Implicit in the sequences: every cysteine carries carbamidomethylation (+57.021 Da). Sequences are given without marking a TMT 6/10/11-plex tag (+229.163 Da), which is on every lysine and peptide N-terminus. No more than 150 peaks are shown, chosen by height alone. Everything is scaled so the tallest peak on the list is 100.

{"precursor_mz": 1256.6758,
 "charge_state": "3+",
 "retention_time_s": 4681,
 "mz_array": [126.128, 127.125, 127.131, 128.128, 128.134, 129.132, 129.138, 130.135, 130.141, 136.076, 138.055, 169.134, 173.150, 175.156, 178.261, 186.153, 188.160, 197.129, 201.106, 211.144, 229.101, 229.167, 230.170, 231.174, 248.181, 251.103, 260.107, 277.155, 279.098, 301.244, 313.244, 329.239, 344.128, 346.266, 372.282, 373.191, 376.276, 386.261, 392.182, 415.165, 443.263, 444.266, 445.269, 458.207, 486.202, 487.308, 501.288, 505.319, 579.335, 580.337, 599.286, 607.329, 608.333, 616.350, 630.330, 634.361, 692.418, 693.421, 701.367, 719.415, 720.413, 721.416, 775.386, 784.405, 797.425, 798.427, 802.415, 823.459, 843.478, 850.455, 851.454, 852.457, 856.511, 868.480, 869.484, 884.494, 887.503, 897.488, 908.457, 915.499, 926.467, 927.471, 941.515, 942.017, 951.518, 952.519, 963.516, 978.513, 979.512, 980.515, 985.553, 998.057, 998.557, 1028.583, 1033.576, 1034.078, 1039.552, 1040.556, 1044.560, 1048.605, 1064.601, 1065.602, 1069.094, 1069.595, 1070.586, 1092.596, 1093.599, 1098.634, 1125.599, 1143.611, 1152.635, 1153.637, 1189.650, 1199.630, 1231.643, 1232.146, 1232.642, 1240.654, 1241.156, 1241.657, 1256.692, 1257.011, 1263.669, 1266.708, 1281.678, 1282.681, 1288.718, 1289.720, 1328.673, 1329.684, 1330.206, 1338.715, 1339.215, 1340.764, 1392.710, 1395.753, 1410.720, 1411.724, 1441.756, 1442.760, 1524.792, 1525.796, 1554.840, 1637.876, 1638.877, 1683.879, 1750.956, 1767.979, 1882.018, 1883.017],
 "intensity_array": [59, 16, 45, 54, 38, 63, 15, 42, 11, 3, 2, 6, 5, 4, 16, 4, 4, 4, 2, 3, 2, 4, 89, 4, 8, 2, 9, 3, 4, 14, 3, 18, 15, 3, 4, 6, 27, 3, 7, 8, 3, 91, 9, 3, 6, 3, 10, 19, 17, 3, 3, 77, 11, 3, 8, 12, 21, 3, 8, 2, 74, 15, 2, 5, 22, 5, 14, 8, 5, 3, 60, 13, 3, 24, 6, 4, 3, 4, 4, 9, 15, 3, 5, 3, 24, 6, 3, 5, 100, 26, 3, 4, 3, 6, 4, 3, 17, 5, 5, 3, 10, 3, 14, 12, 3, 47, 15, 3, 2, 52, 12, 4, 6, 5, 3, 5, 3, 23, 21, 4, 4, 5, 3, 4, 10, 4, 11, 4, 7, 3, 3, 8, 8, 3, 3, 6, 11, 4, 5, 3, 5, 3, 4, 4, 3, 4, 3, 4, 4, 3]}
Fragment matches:
ion	m/z
y1 +K	376.276
y2 +E	505.319
y3 +E	634.361
y4 +Y	797.425
y5 +E	926.467
y6 +L	1039.552
y7 +L	1152.635
y8 +E	1281.678
y9 +E	1410.720
y10 +K	1767.979
y10++	884.494
y11 +N	1882.018
y11++	941.515
y12++ +L	998.057
y13++ +A	1033.576
y14++ +A	1069.094
y17++ +PMD	1240.654
y19++ +PV	1338.715
b1 +V	329.239
b2 +D	444.266
b3 +Y	607.329
b4 +I	720.413
b5 +M	851.454
b6 +Q	979.512
b7 +L	1092.596
b8 +P	1189.650
b9 +V	1288.718
y2-H2O	487.308
y3-H2O	616.350
y5-H2O	908.457
y8-H2O	1263.669
y9-H2O	1392.710
y10-NH3	1750.956
y17-H2O++	1231.643
y17-NH3++	1232.146
y19-NH3++	1330.206
a1	301.244
a3	579.335
a4	692.418
a5	823.459
a6	951.518
a7	1064.601
internal PV-CO	169.134
internal PV	197.129
internal PM-CO	201.106
internal LP	211.144
internal PM	229.101
internal DY-CO	251.103
internal MQ	260.107
internal YI	277.155
internal DY	279.098
internal PMD	344.128
internal IMQ	373.191
internal DYI	392.182
internal PMDA	415.165
internal PMDAA	486.202
internal PMDAAL	599.286
imm Y	136.076
tag ion	230.170
reporter	126.128
reporter	127.125
reporter	127.131
reporter	128.128
reporter	128.134
reporter	129.132
reporter	129.138
reporter	130.135
reporter	130.141
tag ion iso1	231.174
b2 iso1	445.269
a3 iso1	580.337
b3 iso1	608.333
a4 iso1	693.421
b4 iso1	721.416
y4 iso1	798.427
b5 iso1	852.457
y5 iso1	927.471
y11++ iso1	942.017
a6 iso1	952.519
b6 iso1	980.515
y12++ iso1	998.557
y13++ iso1	1034.078
y6 iso1	1040.556
a7 iso1	1065.602
y14++ iso1	1069.595
b7 iso1	1093.599
y7 iso1	1153.637
y17-NH3++ iso1	1232.642
y17++ iso1	1241.156
y17++ iso2	1241.657
y8 iso1	1282.681
b9 iso1	1289.720
y19++ iso1	1339.215
y9 iso1	1411.724
y11 iso1	1883.017
Proposed sequence: VDYIMQLPVPMDAALNKEELLEYEEK
Est. probability: 99%
PTMs: only the fixed ones | Monoisotopic mass: 3767.0022 Da | Precursor error: +0.9 ppm | Explained intensity: 83%

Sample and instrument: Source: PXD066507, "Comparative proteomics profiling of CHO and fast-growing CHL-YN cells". Sample: Cricetulus griseus. Recorded for this sample: tmt channels: CHO-K1-IgG cells, CHL-YN-IgG cells, lung tissue (triplicates); fraction: 12. Cleaved with trypsin. Instrument and fragmentation method: Orbitrap Fusion Lumos, HCD.